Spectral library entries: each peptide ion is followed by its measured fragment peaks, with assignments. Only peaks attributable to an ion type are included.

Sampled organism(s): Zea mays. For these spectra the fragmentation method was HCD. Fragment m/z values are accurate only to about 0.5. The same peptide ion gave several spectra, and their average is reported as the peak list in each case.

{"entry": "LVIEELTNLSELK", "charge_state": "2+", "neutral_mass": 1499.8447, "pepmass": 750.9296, "mz": [147.18,185.22,213.21,242.22,260.22,326.28,371.32,372.25,389.29,427.33,455.32,476.33,584.42,589.45,703.50,804.51,805.51,917.63,918.59,1046.66,1047.61,1157.65,1175.71,1176.68,1288.79,1289.77], "rel_int": [14.88,100.00,78.61,8.12,21.75,13.88,14.53,28.54,16.81,18.91,12.47,29.35,8.70,12.72,25.34,57.28,15.10,43.09,13.11,61.62,21.62,14.70,64.31,24.46,58.06,23.44], "ion": ["y1","a2","b2","y2-H2O","y2","b3","y3-H2O","y3-NH3","y3","a4","b4","y4","b5","y5","y6","y7","y7 13C","y8","y8 13C","y9","y9 13C","y10-H2O","y10","y10 13C","y11","y11 13C"]}
Confidence in the match: 0.99

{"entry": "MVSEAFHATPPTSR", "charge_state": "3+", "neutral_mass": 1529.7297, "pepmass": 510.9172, "mz": [175.19,203.13,213.18,231.13,279.21,433.83,460.41,507.38,540.37,543.00,557.39,558.31,651.01,658.42,659.45,700.51,729.46,730.57,866.62,867.63], "rel_int": [17.96,100.00,8.11,12.92,10.20,37.77,16.63,8.25,11.35,11.15,74.95,23.07,54.98,50.39,12.92,21.98,73.93,13.73,40.84,13.15], "ion": ["y1","a2","b2-H2O","b2","y5 2+","y8 2+","y4","y9 2+","y5-NH3","y10 2+","y5","y5 13C","y12 2+","y6","y6 13C","y13 2+","y7","y7 13C","y8","y8 13C"]}
Confidence in the match: 0.99